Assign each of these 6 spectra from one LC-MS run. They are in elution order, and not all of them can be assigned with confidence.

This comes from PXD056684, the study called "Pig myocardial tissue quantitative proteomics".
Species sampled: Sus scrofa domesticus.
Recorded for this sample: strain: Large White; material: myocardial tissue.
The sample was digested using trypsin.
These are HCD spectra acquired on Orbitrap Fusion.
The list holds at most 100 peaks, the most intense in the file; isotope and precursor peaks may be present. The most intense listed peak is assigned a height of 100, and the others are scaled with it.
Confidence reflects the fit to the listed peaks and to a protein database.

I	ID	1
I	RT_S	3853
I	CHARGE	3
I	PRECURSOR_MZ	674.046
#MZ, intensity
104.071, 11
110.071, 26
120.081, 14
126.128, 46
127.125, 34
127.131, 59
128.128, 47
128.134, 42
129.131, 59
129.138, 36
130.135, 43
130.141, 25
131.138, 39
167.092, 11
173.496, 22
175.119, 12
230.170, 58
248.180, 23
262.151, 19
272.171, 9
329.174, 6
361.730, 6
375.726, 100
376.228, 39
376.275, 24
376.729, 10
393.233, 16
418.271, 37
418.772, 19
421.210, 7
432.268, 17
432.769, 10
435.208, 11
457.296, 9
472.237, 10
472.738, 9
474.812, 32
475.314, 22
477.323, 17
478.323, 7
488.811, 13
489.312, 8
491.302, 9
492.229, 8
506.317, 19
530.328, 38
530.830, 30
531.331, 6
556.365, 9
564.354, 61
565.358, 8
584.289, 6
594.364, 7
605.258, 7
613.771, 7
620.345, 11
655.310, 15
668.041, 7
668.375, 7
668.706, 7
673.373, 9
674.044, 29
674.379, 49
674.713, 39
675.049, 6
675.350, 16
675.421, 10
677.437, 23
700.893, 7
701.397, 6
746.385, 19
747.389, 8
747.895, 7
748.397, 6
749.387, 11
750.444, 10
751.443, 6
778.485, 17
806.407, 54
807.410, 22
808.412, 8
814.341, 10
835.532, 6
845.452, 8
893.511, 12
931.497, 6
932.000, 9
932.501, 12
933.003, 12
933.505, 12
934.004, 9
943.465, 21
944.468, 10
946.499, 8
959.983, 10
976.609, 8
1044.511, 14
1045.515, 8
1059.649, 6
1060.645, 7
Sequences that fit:
* (+229.16)-NLVH(+57.02)IITHGEEK(+229.16)D 0.90
Theoretical neutral mass: 2019.1155 Da
Explained intensity: 64%
Bond coverage: 10 of 12
Order not shown by the fragments: N1-L2, K12-D13
Peak annotations:
110.071,imm H
126.128,reporter
127.125,reporter
127.131,reporter
128.128,reporter
128.134,reporter
129.131,reporter
129.138,reporter
130.135,reporter
130.141,reporter
131.138,reporter
230.170,tag ion
375.726,b4^2
376.228,b4^2 isotope
376.729,b4^2 2nd isotope
432.268,b5^2
432.769,b5^2 isotope
457.296,b2
472.237,y6^2
472.738,y6^2 isotope
488.811,b6^2
489.312,b6^2 isotope
491.302,y2
530.328,b7-H2O^2
530.830,b7-H2O^2 isotope
531.331,b7-H2O^2 2nd isotope
556.365,b3
620.345,y3
668.041,precursor-H2O^3
668.375,precursor-H2O^3 isotope
668.706,precursor-H2O^3 2nd isotope
673.373,internal-GEEK(+229.16)
674.044,precursor^3
674.379,precursor^3 isotope
674.713,precursor^3 2nd isotope
675.049,precursor^3 3rd isotope
700.893,b10^2
701.397,b10^2 isotope
749.387,y4
750.444,b4
751.443,b4 isotope
806.407,y5
807.410,y5 isotope
808.412,y5 2nd isotope
943.465,y6
944.468,y6 isotope
976.609,b6
1044.511,y7
1045.515,y7 isotope
1059.649,b7-H2O
1060.645,b7-H2O isotope

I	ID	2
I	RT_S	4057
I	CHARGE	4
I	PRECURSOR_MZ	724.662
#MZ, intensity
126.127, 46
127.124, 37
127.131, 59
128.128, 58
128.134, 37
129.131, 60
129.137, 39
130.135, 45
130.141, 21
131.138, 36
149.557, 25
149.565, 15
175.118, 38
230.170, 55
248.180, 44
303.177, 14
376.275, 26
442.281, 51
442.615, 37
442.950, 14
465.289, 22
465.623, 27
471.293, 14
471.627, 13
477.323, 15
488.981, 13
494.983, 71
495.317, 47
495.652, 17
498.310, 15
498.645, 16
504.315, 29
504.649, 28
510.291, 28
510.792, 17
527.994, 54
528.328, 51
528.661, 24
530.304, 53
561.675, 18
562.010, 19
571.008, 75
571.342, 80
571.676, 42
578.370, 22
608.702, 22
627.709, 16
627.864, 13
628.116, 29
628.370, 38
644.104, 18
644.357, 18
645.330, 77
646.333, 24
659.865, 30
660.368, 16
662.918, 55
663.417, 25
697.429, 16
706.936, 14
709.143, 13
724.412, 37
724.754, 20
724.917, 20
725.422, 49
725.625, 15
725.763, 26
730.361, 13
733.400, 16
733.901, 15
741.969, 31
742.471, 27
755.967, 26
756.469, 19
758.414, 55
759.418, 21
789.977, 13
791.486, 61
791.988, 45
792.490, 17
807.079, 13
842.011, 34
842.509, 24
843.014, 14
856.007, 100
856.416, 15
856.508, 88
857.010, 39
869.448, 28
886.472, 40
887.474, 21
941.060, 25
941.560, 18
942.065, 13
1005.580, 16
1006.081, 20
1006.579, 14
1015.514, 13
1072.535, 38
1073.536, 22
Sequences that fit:
* (+229.16)-K(+229.16)K(+229.16)H(+57.02)ADSVAELGEQIDNLQR 0.70
* anything else 0.30
Peak annotations:
126.127,reporter
127.124,reporter
127.131,reporter
128.128,reporter
128.134,reporter
129.131,reporter
129.137,reporter
130.135,reporter
130.141,reporter
131.138,reporter
175.118,y1
230.170,tag ion
303.177,y2
442.281,b5^3
442.615,b5^3 isotope
442.950,b5^3 2nd isotope
471.293,b6^3
471.627,b6^3 isotope
504.315,b7^3
504.649,b7^3 isotope
527.994,b8^3
528.328,b8^3 isotope
528.661,b8^3 2nd isotope
530.304,y4
571.008,b9^3
571.342,b9^3 isotope
571.676,b9^3 2nd isotope
608.702,b10^3
627.709,b11^3
645.330,y5
646.333,y5 isotope
662.918,b5^2
663.417,b5^2 isotope
697.429,b6-H2O^2
755.967,b7^2
756.469,b7^2 isotope
758.414,y6
759.418,y6 isotope
791.486,b8^2
791.988,b8^2 isotope
792.490,b8^2 2nd isotope
856.007,b9^2
856.508,b9^2 isotope
857.010,b9^2 2nd isotope
869.448,y7-NH3
886.472,y7
887.474,y7 isotope
941.060,b11^2
941.560,b11^2 isotope
942.065,b11^2 2nd isotope
1005.580,b12^2
1006.081,b12^2 isotope
1006.579,b12^2 2nd isotope
1015.514,y8
1072.535,y9
1073.536,y9 isotope

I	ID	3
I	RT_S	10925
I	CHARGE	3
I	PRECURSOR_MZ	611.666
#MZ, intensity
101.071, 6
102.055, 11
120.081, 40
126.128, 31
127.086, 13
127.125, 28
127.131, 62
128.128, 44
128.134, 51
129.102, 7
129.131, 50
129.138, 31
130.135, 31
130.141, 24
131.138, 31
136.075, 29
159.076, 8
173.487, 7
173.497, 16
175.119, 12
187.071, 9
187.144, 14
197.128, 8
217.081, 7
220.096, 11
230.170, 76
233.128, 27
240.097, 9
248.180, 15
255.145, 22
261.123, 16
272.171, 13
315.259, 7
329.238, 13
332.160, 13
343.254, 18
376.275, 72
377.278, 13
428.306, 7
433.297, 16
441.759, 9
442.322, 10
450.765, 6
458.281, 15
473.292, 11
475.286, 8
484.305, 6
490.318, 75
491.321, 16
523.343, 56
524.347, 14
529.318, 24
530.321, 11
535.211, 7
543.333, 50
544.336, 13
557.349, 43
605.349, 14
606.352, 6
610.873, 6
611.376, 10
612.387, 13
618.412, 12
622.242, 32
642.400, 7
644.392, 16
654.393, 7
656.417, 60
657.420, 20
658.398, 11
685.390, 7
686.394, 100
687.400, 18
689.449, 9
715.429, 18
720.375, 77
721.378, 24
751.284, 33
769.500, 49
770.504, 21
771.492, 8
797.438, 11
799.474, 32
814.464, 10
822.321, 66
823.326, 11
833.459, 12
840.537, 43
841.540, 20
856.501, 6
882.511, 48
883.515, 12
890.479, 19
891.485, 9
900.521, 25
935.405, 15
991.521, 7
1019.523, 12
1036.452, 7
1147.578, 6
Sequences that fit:
* (+229.16)-FK(+100.02)DLGEQYFK(+229.16) 0.90
Theoretical neutral mass: 1831.9762 Da
Explained intensity: 41%
Bond coverage: 8 of 9
Order not shown by the fragments: F1-K2
Peak annotations:
101.071,imm Q
102.055,imm E
120.081,imm F
126.128,reporter
127.125,reporter
127.131,reporter
128.128,reporter
128.134,reporter
129.131,reporter
129.138,reporter
130.135,reporter
130.141,reporter
131.138,reporter
136.075,imm Y
230.170,tag ion
376.275,y1
377.278,y1 isotope
523.343,y2
524.347,y2 isotope
605.349,b2
606.352,b2 isotope
720.375,b3
721.378,b3 isotope
797.438,y4-NH3
814.464,y4
833.459,b4
890.479,b5
891.485,b5 isotope
991.521,a6
1019.523,b6
1147.578,b7

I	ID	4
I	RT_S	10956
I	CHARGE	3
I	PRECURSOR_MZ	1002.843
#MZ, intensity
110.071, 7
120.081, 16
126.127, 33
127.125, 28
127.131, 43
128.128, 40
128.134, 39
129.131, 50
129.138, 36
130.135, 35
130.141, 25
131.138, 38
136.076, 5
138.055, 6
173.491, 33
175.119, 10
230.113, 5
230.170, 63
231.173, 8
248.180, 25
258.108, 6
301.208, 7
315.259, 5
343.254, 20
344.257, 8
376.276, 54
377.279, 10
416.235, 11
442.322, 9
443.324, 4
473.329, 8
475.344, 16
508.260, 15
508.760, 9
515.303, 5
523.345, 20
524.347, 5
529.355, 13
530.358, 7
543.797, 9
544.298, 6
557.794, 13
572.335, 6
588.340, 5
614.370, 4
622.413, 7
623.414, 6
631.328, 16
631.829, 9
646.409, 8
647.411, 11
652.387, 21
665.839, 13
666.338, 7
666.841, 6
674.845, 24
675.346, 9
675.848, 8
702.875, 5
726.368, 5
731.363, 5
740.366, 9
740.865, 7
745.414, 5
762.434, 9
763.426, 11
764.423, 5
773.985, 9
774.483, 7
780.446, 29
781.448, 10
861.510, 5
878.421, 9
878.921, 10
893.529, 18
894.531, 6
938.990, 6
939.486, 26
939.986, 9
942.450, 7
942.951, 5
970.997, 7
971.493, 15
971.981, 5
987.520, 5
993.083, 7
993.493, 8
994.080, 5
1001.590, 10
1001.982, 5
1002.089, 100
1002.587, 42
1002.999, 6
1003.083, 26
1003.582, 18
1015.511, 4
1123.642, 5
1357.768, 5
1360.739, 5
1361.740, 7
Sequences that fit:
* (+229.16)-RADGANSNVFSMFEQTQIQEFK(+229.16) as its M+1 isotope 0.85
* anything else 0.15
Theoretical neutral mass: 3004.5119 Da
Explained intensity: 58%
Bond coverage: 13 of 21
Protein's organism: Sus scrofa
Order not shown by the fragments: R1-D3, G4-N8, F13-E14, T16-Q17
Peak annotations:
120.081,imm F
126.127,reporter
127.125,reporter
127.131,reporter
128.128,reporter
128.134,reporter
129.131,reporter
129.138,reporter
130.135,reporter
130.141,reporter
131.138,reporter
230.170,tag ion
231.173,tag ion isotope
376.276,y1
377.279,y1 isotope
508.260,b8^2
508.760,b8^2 isotope
523.345,y2
524.347,y2 isotope
557.794,b9^2
572.335,b3
631.328,b10^2
631.829,b10^2 isotope
652.387,y3
665.839,b11-H2O^2
666.338,b11-H2O^2 isotope
666.841,b11-H2O^2 2nd isotope
674.845,b11^2
675.346,b11^2 isotope
675.848,b11^2 2nd isotope
731.363,b12-H2O^2
740.366,b12^2
740.865,b12^2 isotope
762.434,y4-H2O
763.426,y4-NH3
764.423,y4-NH3 isotope
780.446,y4
781.448,y4 isotope
878.421,b14^2
878.921,b14^2 isotope
893.529,y5
894.531,y5 isotope
942.450,b15^2
942.951,b15^2 isotope
987.520,a8
1015.511,b8
1361.740,y9-H2O

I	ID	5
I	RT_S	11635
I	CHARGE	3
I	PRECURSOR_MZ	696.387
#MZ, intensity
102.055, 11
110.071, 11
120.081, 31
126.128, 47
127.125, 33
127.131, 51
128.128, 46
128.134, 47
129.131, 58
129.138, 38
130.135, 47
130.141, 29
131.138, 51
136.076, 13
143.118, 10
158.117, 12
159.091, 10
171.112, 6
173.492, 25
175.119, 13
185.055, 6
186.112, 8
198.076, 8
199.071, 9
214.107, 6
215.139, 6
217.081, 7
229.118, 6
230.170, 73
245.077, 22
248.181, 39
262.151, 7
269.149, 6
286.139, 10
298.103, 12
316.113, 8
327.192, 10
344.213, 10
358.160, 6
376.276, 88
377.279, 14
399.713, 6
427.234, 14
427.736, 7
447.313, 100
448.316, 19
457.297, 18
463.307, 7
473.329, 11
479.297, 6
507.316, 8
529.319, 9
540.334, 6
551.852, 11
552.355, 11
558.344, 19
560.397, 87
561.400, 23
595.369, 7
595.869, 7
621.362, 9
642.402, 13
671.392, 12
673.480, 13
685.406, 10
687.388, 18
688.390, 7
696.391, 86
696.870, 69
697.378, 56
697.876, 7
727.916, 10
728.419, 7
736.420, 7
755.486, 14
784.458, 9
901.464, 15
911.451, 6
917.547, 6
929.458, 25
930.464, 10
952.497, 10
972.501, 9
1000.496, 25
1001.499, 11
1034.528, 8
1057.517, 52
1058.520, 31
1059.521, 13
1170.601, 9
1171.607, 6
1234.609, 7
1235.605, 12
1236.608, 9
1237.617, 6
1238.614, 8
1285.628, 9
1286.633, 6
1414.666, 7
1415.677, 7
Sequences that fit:
* (+229.16)-NLTEE(-18.01)MAGLDEIIAK(+229.16) 0.90
Theoretical neutral mass: 2086.1386 Da
Explained intensity: 69%
Bond coverage: 13 of 14
Order not shown by the fragments: E5-M6
Peak annotations:
102.055,imm E
126.128,reporter
127.125,reporter
127.131,reporter
128.128,reporter
128.134,reporter
129.131,reporter
129.138,reporter
130.135,reporter
130.141,reporter
131.138,reporter
143.118,internal-GL-CO
171.112,internal-GL
215.139,internal-LT
217.081,internal-DE-CO
229.118,internal-LD
230.170,tag ion
245.077,internal-DE
286.139,internal-GLD
344.213,b1
358.160,internal-LDE
376.276,y1
377.279,y1 isotope
447.313,y2
448.316,y2 isotope
457.297,b2
540.334,b3-H2O
558.344,b3
560.397,y3
561.400,y3 isotope
673.480,y4
687.388,b4
688.390,b4 isotope
696.391,precursor^3
901.464,a6
911.451,b6-H2O
917.547,y6
929.458,b6
930.464,b6 isotope
972.501,a7
1000.496,b7
1001.499,b7 isotope
1057.517,b8
1058.520,b8 isotope
1059.521,b8 2nd isotope
1170.601,b9
1171.607,b9 isotope
1285.628,b10
1286.633,b10 isotope
1414.666,b11
1415.677,b11 isotope

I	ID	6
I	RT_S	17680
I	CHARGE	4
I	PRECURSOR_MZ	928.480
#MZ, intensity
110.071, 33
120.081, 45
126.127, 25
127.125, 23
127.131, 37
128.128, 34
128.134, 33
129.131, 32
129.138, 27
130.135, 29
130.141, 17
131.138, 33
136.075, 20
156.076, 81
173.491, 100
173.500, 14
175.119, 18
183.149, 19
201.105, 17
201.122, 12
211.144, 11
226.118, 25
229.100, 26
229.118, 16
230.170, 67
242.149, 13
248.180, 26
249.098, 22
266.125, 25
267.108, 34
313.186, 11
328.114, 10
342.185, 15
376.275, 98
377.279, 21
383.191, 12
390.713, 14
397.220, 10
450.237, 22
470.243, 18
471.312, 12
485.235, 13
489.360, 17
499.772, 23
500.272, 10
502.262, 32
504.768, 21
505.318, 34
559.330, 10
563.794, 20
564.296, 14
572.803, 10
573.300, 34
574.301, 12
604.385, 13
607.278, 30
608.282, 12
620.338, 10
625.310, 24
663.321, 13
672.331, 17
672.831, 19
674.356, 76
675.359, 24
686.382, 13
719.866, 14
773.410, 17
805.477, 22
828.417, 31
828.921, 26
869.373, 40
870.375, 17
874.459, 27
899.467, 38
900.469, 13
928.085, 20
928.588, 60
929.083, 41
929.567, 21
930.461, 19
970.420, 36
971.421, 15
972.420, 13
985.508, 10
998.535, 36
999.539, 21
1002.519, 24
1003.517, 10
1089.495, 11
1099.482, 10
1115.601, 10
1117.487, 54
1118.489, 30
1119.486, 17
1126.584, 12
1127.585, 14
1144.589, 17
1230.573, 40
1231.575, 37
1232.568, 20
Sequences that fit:
* (+229.16)-EVTDPQVEDTLQALIPLGN(+0.98)GSGMIQTSIAPTER 0.90
Theoretical neutral mass: 3709.8923 Da
Explained intensity: 32%
Bond coverage: 13 of 32
Order not shown by the fragments: E1-T3, P5-Q6, D9-M23, P30-E32
Peak annotations:
126.127,reporter
127.125,reporter
127.131,reporter
128.128,reporter
128.134,reporter
129.131,reporter
129.138,reporter
130.135,reporter
130.141,reporter
131.138,reporter
175.119,y1
230.170,tag ion
485.235,y4-NH3
502.262,y4
559.330,b3
573.300,y5
574.301,y5 isotope
674.356,b4
675.359,b4 isotope
686.382,y6
773.410,y7
874.459,y8
899.467,b6
900.469,b6 isotope
998.535,b7
999.539,b7 isotope
1002.519,y9
1003.517,y9 isotope
1115.601,y10
1127.585,b8